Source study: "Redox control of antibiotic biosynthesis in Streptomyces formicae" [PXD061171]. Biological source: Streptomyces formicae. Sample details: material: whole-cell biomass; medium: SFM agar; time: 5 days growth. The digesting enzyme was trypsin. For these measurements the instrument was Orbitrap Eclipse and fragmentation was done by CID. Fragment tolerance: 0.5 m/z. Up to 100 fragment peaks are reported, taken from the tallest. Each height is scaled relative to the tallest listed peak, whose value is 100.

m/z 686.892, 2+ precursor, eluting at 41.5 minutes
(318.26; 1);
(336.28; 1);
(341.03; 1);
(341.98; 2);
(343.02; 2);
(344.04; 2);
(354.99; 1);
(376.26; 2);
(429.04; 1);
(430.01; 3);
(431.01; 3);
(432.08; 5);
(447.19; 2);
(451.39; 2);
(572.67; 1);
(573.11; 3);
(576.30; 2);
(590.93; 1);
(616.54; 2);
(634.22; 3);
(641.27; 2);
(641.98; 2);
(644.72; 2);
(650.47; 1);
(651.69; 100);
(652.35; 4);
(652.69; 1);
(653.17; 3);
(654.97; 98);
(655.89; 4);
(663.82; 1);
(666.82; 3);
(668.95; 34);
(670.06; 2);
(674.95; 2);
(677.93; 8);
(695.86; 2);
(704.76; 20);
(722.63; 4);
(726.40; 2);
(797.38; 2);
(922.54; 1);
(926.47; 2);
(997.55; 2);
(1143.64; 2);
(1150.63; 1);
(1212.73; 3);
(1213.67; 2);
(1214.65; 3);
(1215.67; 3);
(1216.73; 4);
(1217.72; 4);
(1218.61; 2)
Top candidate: (tmtpro)-AAEAGM(ox)AK(tmtpro), 99%
Molecular formula: C46[13C]14H103N11[15N]4O18S
Calculated monoisotopic mass: 1371.7677 Da
Matched intensity: 6%
Bonds covered: 3 of 7
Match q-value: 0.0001
Protein: Fructose-bisphosphate aldolase (KY5_4254, A0A291QCC4)
Residues: 319-326
Taxon: Streptomyces formicae
Observed mass: 1371.769 Da
Order taken from the database: A4-K8
Ion assignments: 376.26 (b1); 447.19 (b2); 576.30 (b3); 652.35 (y3-NH3); 677.93 (precursor-H2O++); 797.38 (y5); 997.55 (y7)